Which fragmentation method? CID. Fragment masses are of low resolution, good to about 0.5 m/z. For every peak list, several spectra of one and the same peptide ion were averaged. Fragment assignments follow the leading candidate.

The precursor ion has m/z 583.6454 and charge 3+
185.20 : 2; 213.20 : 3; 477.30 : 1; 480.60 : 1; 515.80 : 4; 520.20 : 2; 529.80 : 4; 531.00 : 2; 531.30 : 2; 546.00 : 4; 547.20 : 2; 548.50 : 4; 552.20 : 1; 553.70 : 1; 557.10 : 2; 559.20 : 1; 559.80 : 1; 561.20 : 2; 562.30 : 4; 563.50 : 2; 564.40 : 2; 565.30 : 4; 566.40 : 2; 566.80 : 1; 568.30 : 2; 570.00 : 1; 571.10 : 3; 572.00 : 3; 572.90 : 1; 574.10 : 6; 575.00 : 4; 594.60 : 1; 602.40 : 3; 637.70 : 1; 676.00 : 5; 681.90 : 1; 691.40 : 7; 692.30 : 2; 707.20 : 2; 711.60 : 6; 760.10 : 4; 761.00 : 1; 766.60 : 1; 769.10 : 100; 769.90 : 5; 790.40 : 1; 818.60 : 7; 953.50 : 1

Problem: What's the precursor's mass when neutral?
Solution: The expression (m/z − 1.00728) × 3 evaluates to 1747.914 Da.

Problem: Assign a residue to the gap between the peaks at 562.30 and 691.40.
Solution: With a residue mass of 129.04, glutamate (E) matches the gap of 129.10.

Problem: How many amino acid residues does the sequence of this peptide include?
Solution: 16 residues in total.

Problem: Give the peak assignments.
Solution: 562.30 -> y6, 691.40 -> y7, 602.40 -> y11^2, 676.00 -> y12^2, 711.60 -> y13^2, 769.10 -> y14^2, 818.60 -> y15^2, 213.20 -> b2, 529.80 -> b9^2, 185.20 -> a2, 692.30 -> y7 isotope

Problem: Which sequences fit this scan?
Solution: IVDAFLHYVESSGIAK
Probability: 99%

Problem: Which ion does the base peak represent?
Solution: m/z 769.10 is labelled y14^2, which refers to the last 14 residues (DAFLHYVESSGIAK), charge 2+.

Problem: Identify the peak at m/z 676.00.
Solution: mz=676.00; ion=y12^2; description=the last 12 residues (FLHYVESSGIAK), charge 2+